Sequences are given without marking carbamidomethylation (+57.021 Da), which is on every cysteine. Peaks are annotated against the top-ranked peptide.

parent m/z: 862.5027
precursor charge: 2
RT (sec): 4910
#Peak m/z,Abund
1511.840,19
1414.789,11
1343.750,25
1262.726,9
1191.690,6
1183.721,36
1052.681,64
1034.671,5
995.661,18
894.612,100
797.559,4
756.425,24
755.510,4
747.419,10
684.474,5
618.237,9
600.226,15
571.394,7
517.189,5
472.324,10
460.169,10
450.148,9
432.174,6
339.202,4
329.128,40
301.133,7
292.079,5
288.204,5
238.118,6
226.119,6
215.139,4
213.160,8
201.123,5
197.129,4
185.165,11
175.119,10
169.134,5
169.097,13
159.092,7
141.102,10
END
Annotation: 175.12 [y1], 288.20 [y2], 472.32 [y4], 571.39 [y5], 684.47 [y6], 797.56 [y7], 894.61 [y8], 995.66 [y9], 1052.68 [y10], 1183.72 [y11], 1343.75 [y12], 1414.79 [y13], 1511.84 [y14], 756.43 [y14++], 213.16 [b2], 1034.67 [y10-H2O], 747.42 [y14-H2O++], 185.17 [a2], 141.10 [int. PA-CO], 169.10 [int. PA], 169.13 [int. VP-CO], 197.13 [int. VP], 292.08 [int. CM], 329.13 [int. PAC], 450.15 [int. CMGT], 460.17 [int. PACM], 517.19 [int. PACMG], 618.24 [int. PACMGT]
Peptide matches:
- LVPACMGTPLLVALIR	firm
Modified residues: only the fixed ones
Elemental formula: C78H138N20O19S2
Monoisotopic mass: 1722.9889 Da
Precursor error: +1.2 ppm
Bond coverage: 13 of 15
Source protein: Signal peptide peptidase (spp, A7KX19)
Location: 331-346
Taxon: Drosophila melanogaster
Measured neutral mass: 1722.991 Da
Specificity: one end was not made by the enzyme

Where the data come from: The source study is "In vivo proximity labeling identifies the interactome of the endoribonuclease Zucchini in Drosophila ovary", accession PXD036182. Sample source (organism): Drosophila melanogaster. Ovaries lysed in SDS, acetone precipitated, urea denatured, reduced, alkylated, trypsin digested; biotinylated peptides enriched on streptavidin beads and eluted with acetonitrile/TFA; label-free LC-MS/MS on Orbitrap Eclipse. Experimental condition: material: ovary; genotype: transgenic Zucchini-TurboID; treatment: bait: Zucchini-TurboID; extract: streptavidin-enriched biotinylated peptides. The protease here was trypsin. Measured on Orbitrap Eclipse (HCD).